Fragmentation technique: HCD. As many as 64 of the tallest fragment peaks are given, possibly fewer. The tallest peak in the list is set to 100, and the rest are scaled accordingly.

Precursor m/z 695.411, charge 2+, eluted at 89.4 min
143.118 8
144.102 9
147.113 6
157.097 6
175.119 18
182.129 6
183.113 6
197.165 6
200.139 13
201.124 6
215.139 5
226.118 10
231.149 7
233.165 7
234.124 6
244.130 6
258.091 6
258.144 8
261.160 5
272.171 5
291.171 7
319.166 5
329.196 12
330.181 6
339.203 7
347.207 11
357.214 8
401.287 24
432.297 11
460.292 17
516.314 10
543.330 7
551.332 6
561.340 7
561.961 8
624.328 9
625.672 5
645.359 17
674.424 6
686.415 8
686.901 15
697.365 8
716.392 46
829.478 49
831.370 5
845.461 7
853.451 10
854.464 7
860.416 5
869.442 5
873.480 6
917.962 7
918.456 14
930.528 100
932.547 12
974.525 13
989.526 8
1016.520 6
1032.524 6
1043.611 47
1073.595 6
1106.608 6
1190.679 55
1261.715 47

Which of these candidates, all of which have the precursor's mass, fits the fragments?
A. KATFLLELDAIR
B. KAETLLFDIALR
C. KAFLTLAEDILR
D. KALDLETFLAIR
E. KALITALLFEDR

Option C, KAFLTLAEDILR. Matched ions (b and y): 8 for A, 4 for B, 16 for C, 4 for D and 4 for E.

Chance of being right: 99%
Annotation: y1 175.119, b2-H2O 182.129, b2-NH3 183.113, b2 200.139, internal-LT 215.139, internal-FL-CO 233.165, internal-FL 261.160, b3-H2O 329.196, b3-NH3 330.181, b3 347.207, y3 401.287, a4 432.297, b4 460.292, y4 516.314, b5-H2O 543.330, b5 561.340, y5 645.359, b6 674.424, precursor-NH3^2+ 686.901, y6 716.392, y7 829.478, y8 930.528, b9 989.526, y9 1043.611, y10 1190.679, y11 1261.715